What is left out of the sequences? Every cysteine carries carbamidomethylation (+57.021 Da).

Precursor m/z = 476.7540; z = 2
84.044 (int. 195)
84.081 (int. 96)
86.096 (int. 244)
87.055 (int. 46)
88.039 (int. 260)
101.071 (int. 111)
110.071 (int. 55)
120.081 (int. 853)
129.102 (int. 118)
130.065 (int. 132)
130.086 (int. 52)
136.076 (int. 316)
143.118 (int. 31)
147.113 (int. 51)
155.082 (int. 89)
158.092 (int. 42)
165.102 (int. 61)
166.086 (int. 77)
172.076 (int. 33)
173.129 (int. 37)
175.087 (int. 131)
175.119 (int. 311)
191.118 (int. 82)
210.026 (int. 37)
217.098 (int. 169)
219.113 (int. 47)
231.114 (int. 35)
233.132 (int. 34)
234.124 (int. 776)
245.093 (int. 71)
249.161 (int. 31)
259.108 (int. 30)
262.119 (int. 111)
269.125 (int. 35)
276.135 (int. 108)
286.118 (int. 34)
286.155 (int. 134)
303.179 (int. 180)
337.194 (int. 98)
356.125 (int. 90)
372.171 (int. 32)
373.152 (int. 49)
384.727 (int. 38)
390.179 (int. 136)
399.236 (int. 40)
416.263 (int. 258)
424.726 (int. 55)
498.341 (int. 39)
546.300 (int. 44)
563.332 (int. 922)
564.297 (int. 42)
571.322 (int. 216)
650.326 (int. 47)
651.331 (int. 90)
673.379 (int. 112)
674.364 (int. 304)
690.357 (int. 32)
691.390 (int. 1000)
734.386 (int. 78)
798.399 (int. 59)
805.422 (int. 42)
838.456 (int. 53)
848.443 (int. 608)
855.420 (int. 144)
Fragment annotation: 175.12 y1 +R | 303.18 y2 +Q | 416.26 y3 +I | 563.33 y4 +F | 691.39 y5 +Q | 838.46 y6 +F | 262.12 b2 +NF | 390.18 b3 +Q | 650.33 b5 +FI | 158.09 y1-NH3 | 286.16 y2-NH3 | 399.24 y3-NH3 | 546.30 y4-NH3 | 674.36 y5-NH3 | 245.09 b2-NH3 | 372.17 b3-H2O | 373.15 b3-NH3 | 87.06 a1 | 234.12 a2 | 276.14 internal FQ | 84.04 imm(Q-NH3) | 86.10 imm(L/I) | 101.07 imm(Q) | 120.08 imm(F)
Top hit: NFQFIQR (99%)
Elemental formula: C44H65N13O11
Theoretical neutral mass: 951.4926 Da
Precursor error: +0.8 ppm
Explained intensity: 61%
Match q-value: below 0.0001
Protein: Uncharacterized protein (KIW84_076220, A0A9D4VXI3)
Location: 71-77
Taxon: Pisum sativum
Measured neutral mass: 951.493 Da
Residues the ladder does not order: none

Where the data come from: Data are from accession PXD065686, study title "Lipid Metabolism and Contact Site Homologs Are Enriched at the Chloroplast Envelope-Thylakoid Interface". The sample analysed here came from Lathyrus oleraceus. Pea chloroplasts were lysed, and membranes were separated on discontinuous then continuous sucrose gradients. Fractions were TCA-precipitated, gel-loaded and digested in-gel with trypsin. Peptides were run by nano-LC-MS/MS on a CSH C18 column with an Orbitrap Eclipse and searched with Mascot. Conditions of this sample: material: chloroplast membrane fraction; extract: sucrose gradient membrane fraction, in-gel tryptic digest. The protein sample was treated with trypsin for digestion. Acquisition instrument: Orbitrap Eclipse.